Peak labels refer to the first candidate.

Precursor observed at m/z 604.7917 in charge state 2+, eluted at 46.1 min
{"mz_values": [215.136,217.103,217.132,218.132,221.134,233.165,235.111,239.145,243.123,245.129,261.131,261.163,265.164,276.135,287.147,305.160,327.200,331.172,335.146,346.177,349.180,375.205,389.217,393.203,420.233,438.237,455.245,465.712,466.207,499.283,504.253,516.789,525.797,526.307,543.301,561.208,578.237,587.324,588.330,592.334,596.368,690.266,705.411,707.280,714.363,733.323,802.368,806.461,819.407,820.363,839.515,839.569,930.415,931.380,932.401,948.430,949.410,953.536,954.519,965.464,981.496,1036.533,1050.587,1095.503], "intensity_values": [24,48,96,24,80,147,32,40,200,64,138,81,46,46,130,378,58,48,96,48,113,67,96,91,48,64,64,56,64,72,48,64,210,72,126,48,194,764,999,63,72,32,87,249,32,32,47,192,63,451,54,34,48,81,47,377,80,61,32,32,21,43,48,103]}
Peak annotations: 335.15 = y2 +C[Carbamidomethyl]R; 578.24 = y4 +NE; 707.28 = y5 +E; 820.36 = y6 +L; 948.43 = y7 +Q; 1095.50 = y8 +F; 261.16 = b2 +LF; 389.22 = b3 +Q; 561.21 = y4-NH3; 930.42 = y7-H2O; 931.38 = y7-NH3; 465.71 = y7-H2O++; 466.21 = y7-NH3++; 233.17 = a2
Plausible peptides: {"LFQLENEC[Carbamidomethyl]R": 0.99}
Mods: carbamidomethylation on C8
Elemental formula: C51H81N15O17S
Share of listed intensity explained: 28%
Backbone bonds with an ion: 6 of 8
Precursor neutral mass: 1207.569 Da
Residues the ladder does not order: N6-E7, C8-R9

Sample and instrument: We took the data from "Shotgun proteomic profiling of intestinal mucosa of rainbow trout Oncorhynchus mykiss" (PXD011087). The biological source of the sample is Oncorhynchus mykiss. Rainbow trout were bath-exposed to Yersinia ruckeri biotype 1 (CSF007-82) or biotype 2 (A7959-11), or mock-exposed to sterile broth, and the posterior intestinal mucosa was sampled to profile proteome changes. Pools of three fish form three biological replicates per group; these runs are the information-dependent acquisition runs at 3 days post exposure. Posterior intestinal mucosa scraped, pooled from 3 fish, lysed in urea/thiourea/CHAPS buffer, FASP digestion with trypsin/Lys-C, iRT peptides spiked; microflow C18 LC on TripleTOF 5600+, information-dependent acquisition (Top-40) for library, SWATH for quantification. Sample conditions: material: posterior intestinal mucosa; treatment: mock exposure (sterile tryptic soya broth); time: 3 days post exposure; extract: FASP tryptic digest. The protease here was trypsin. Acquired on TripleTOF 5600.